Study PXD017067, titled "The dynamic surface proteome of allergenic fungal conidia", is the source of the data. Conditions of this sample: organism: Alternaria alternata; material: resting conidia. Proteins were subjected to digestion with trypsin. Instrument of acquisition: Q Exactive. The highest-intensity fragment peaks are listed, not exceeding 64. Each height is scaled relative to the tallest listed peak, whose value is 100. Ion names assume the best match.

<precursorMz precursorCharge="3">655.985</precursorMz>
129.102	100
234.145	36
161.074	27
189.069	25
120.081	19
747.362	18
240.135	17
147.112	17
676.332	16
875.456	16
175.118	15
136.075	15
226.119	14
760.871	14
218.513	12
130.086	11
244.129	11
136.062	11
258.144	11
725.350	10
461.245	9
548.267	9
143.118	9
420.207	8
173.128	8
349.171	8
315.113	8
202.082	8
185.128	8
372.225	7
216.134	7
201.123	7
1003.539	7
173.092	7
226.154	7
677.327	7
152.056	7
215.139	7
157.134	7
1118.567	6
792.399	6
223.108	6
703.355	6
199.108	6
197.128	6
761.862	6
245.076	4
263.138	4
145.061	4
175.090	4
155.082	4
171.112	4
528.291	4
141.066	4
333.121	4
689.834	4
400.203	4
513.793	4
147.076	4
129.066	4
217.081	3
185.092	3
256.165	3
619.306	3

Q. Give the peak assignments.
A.
y_1	147.112
y_2	234.145
y_3	349.171
y_3^2+	175.090
y_4	420.207
y_6	548.267
y_7	619.306
y_8	676.332
y_9	747.362
y_10	875.456
y_11	1003.539
y_12	1118.567
y_14^2+	689.834
y_15^2+	725.350
y_16^2+	760.871
b_2	189.069
b_4	333.121
y_1-H2O	129.102
y_1-NH3	130.086
y_2-H2O	216.134
b_4-H2O	315.113
a_2	161.074
GSI-H2O internal	240.135
IAA internal	256.165
GSI internal	258.144
DKK internal	372.225

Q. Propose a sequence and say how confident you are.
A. GMGSIAAMEDKKAGAGAADSK
How sure: 99%

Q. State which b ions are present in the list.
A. b2 and b4.

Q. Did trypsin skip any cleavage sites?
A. The enzyme failed to cut after K11 and K12, giving a count of 2.

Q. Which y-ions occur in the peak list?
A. y1, y2, y3, y4, y6, y7, y8, y9, y10, y11, y12, y14, y15 and y16.